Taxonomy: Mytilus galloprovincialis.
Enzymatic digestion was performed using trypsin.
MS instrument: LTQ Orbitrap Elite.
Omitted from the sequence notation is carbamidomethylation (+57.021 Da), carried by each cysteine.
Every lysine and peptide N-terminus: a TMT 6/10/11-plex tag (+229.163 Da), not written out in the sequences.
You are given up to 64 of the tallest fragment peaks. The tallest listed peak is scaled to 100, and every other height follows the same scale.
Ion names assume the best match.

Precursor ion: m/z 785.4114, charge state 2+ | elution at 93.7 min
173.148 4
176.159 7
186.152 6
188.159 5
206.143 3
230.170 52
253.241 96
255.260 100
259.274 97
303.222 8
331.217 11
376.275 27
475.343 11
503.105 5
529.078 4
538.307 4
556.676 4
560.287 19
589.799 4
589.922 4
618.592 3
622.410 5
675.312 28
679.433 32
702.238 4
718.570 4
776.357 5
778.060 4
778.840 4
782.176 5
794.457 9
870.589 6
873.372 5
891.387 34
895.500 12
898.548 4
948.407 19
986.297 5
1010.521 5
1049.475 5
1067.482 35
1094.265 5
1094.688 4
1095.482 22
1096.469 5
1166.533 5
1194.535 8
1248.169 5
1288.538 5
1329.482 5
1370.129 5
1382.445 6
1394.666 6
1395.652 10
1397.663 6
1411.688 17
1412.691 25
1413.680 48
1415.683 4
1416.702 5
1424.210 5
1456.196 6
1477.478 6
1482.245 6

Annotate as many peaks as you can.
230.170: intact tag
303.222: a(1)
331.217: b(1)
376.275: y(1)
475.343: y(2)
560.287: b(3)
622.410: y(3)
675.312: b(4)
679.433: y(4)
776.357: b(5)
794.457: y(5)
873.372: b(6)-H2O
891.387: b(6)
895.500: y(6)
948.407: b(7)
1010.521: y(7)
1067.482: a(8)
1095.482: b(8)
1194.535: b(9)

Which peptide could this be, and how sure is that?
TNDDTDGFVK
Probability correct: 99%

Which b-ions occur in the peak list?
b1, b3, b4, b5, b6, b7, b8 and b9.

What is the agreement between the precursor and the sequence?
Against the calculated m/z of 785.4117, the error is -0.3 ppm.

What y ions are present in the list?
y1, y2, y3, y4, y5, y6 and y7.